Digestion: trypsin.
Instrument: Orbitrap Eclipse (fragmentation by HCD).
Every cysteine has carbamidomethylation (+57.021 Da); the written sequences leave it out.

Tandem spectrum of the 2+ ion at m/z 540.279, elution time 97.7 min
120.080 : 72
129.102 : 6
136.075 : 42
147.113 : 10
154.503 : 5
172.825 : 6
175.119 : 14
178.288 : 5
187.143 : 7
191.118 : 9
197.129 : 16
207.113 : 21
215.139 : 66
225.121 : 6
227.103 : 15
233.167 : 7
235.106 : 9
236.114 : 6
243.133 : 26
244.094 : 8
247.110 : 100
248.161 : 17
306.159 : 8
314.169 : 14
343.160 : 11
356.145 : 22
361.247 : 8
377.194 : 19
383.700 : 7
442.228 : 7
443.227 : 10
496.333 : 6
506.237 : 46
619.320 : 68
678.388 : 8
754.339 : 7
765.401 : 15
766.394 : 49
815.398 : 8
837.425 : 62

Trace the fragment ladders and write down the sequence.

The precursor ion (m/z 540.279, charge 2+) has a neutral mass of 1078.543 Da.

Take water plus a proton (19.018) as the start and read the y series from the C-terminus:
y1 175.119: +156.101 = R
y2 306.159: +131.040 = M
y3 377.194: +71.035 = A
y4 506.237: +129.043 = E
y5 619.320: +113.083 = L/I
y6 766.394: +147.074 = F
y7 837.425: +71.031 = A
How far from the last y ion to MH+? 242.13 = a gap that may be E + L/I, or K + N (this step gives no order)

b ladder, read from the N-terminal end, beginning with a proton (1.007):
b2 243.133: +242.126 = a gap that may be E + L/I, or K + N (this step gives no order)
b3 314.169: +71.036 = A

These singly charged ions give only part of the sequence: (242.126 Da)AFLEAMR. Mass does not tell L from I, so L stands for either.

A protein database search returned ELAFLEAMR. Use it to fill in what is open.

EL weighs 242.127, for the gap of 242.126.
Calculated mass 1078.548 Da; observed 1078.543 Da.

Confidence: very strong, 99%
Peak labels: 120.080 = immonium F | 175.119 = y1 | 215.139 = a2 | 225.121 = b2-H2O | 243.133 = b2 | 306.159 = y2 | 314.169 = b3 | 377.194 = y3 | 383.700 = y6 2+ | 443.227 = b4-H2O | 506.237 = y4 | 619.320 = y5 | 766.394 = y6 | 837.425 = y7